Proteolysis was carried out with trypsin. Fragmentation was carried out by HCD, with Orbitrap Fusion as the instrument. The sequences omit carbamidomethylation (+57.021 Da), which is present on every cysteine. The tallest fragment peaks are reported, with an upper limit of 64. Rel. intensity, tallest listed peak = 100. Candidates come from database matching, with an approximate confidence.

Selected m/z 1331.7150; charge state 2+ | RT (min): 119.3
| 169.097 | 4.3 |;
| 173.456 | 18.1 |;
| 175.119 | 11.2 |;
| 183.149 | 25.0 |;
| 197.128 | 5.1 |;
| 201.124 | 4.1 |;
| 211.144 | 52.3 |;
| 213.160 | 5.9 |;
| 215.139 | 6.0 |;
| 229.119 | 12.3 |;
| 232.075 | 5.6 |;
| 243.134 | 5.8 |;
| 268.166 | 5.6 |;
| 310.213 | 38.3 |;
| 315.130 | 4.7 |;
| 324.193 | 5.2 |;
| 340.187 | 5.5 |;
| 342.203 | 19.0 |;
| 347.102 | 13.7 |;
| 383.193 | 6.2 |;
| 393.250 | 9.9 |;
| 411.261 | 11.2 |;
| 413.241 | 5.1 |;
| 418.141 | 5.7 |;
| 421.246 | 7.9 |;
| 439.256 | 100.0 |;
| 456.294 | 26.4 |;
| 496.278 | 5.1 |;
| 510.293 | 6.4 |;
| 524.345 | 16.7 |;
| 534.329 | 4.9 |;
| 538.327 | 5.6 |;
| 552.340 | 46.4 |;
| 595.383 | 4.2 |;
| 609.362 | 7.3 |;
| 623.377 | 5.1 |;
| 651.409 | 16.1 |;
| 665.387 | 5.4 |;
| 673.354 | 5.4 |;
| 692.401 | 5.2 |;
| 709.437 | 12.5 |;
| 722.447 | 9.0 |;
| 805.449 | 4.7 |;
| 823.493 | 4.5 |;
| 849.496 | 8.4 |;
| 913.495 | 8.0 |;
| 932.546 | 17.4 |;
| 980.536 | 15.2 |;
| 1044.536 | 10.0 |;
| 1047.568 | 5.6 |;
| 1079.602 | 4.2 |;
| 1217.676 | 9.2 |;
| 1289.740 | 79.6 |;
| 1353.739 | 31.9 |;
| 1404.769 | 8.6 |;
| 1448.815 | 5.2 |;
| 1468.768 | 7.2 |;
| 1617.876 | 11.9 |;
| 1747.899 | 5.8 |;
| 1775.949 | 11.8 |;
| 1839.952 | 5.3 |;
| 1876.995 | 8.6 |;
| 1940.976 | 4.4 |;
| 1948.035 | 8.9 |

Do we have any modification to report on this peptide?
Yes. To be listed: oxidation on M20.

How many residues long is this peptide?
It contains 27 residues.

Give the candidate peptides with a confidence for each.
PLVEIVATGTGGVDPLVMGM(+15.99)GPVPAIR
Match probability: 90%
Other contenders: PLVEIVATGTGGVDPLVM(+15.99)GMGPVPAIR (confidence 10%)

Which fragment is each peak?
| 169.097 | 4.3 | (int PA);
| 173.456 | 18.1 | (?);
| 175.119 | 11.2 | (y1);
| 183.149 | 25.0 | (a2);
| 197.128 | 5.1 | (int PV);
| 201.124 | 4.1 | (int VE-CO);
| 211.144 | 52.3 | (b2);
| 213.160 | 5.9 | (int LV);
| 215.139 | 6.0 | (int EI-CO);
| 229.119 | 12.3 | (int VE);
| 232.075 | 5.6 | (?);
| 243.134 | 5.8 | (int EI);
| 268.166 | 5.6 | (int VPA);
| 310.213 | 38.3 | (b3);
| 315.130 | 4.7 | (?);
| 324.193 | 5.2 | (int LVE-H2O);
| 340.187 | 5.5 | (?);
| 342.203 | 19.0 | (int LVE);
| 347.102 | 13.7 | (?);
| 383.193 | 6.2 | (?);
| 393.250 | 9.9 | (?);
| 411.261 | 11.2 | (a4);
| 413.241 | 5.1 | (int EIVA);
| 418.141 | 5.7 | (?);
| 421.246 | 7.9 | (b4-H2O);
| 439.256 | 100.0 | (b4);
| 456.294 | 26.4 | (y4);
| 496.278 | 5.1 | (?);
| 510.293 | 6.4 | (?);
| 524.345 | 16.7 | (a5);
| 534.329 | 4.9 | (b5-H2O);
| 538.327 | 5.6 | (?);
| 552.340 | 46.4 | (b5);
| 595.383 | 4.2 | (?);
| 609.362 | 7.3 | (?);
| 623.377 | 5.1 | (?);
| 651.409 | 16.1 | (b6);
| 665.387 | 5.4 | (?);
| 673.354 | 5.4 | (?);
| 692.401 | 5.2 | (?);
| 709.437 | 12.5 | (y7);
| 722.447 | 9.0 | (b7);
| 805.449 | 4.7 | (?);
| 823.493 | 4.5 | (b8);
| 849.496 | 8.4 | (y9-CH4SO);
| 913.495 | 8.0 | (y9);
| 932.546 | 17.4 | (?);
| 980.536 | 15.2 | (y10-CH4SO);
| 1044.536 | 10.0 | (y10);
| 1047.568 | 5.6 | (?);
| 1079.602 | 4.2 | (y11-CH4SO);
| 1217.676 | 9.2 | (?);
| 1289.740 | 79.6 | (y13-CH4SO);
| 1353.739 | 31.9 | (y13);
| 1404.769 | 8.6 | (y14-CH4SO);
| 1448.815 | 5.2 | (?);
| 1468.768 | 7.2 | (y14);
| 1617.876 | 11.9 | (y17-CH4SO);
| 1747.899 | 5.8 | (?);
| 1775.949 | 11.8 | (y19-CH4SO);
| 1839.952 | 5.3 | (y19);
| 1876.995 | 8.6 | (y20-CH4SO);
| 1940.976 | 4.4 | (?);
| 1948.035 | 8.9 | (y21-CH4SO)